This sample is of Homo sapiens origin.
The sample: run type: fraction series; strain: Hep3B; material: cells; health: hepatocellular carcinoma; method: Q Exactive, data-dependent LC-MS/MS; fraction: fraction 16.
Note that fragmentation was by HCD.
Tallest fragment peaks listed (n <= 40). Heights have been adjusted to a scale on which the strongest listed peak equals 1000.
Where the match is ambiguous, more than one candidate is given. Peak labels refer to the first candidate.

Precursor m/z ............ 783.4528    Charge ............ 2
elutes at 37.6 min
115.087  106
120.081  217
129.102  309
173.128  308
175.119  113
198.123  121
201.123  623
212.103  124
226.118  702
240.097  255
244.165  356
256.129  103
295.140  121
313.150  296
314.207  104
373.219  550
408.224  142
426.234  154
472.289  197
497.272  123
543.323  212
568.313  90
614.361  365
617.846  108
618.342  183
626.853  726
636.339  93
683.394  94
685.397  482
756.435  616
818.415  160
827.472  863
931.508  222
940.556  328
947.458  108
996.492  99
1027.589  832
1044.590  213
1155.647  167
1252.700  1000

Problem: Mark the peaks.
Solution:
y1	175.12
y3	373.22
y4	472.29
y5	543.32
y6	614.36
y7	685.40
y8	756.44
y9	827.47
y10	940.56
y11	1027.59
y12	1155.65
y13	1252.70
y13++	626.85
y14++	683.39
b2	201.12
b3	314.21
y13-H2O++	617.85
y13-NH3++	618.34
a2	173.13
int(PQ-CO)	198.12
int(PQ)	226.12
int(PQS-H2O)	295.14
int(PQS)	313.15
int(LPQS)	426.23
int(PQSLA)	497.27

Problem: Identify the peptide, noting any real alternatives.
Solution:
#1 SLLPQSLAAAAAVPTR (99%)

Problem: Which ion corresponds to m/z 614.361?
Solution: m/z 614.361 corresponds to y6, i.e. the last 6 residues (AAVPTR), charge 1+.

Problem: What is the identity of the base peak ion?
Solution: The ion y13 accounts for m/z 1252.700: the last 13 residues (PQSLAAAAAVPTR), charge 1+.

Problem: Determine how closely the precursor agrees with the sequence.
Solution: Referenced to the computed m/z of 783.4541, the error is -1.7 ppm.

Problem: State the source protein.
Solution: G-rich sequence factor 1 (GRSF1, Q12849), residues 100 to 115.